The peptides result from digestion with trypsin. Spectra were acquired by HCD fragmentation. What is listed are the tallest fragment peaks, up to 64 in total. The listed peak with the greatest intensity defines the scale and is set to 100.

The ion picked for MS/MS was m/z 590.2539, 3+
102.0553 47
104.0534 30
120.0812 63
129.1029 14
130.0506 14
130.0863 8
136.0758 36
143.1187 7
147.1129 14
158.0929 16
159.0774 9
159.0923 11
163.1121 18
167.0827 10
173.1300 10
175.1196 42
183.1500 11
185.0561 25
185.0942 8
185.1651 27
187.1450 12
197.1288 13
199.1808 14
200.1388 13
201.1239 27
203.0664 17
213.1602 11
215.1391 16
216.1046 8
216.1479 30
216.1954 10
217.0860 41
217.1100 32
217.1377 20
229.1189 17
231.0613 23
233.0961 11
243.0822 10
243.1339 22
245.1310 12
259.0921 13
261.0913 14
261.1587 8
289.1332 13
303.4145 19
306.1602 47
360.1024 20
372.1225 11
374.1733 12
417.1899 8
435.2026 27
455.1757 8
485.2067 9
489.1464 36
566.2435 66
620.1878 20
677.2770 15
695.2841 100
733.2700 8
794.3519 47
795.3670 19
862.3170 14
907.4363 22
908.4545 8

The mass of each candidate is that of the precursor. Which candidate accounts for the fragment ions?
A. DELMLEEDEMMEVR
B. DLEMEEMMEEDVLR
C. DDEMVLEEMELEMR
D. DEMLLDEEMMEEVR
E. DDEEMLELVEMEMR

Answer: E, DDEEMLELVEMEMR. The b and y ions that match come to 2 for A, 2 for B, 5 for C, 2 for D and 13 for E.

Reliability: 0.99
Ion assignments:
imm. E 102.06
imm. M 104.05
y1-NH3 158.09
y1 175.12
int. LV-CO 185.17
int. VE-CO 201.12
a2 203.07
int. LV 213.16
int. LE-CO 215.14
int. ML-CO 217.14
int. VE 229.12
b2 231.06
int. EM-CO 233.10
int. EM-H2O 243.08
int. LE 243.13
int. ML 245.13
int. EE 259.09
int. EM 261.09
y2-NH3 289.13
y2 306.16
b3 360.10
int. EML 374.17
y3-H2O 417.19
y3 435.20
b4 489.15
y4 566.24
b5 620.19
y5-H2O 677.28
y5 695.28
b6 733.27
y6 794.35
b7 862.32
y7 907.44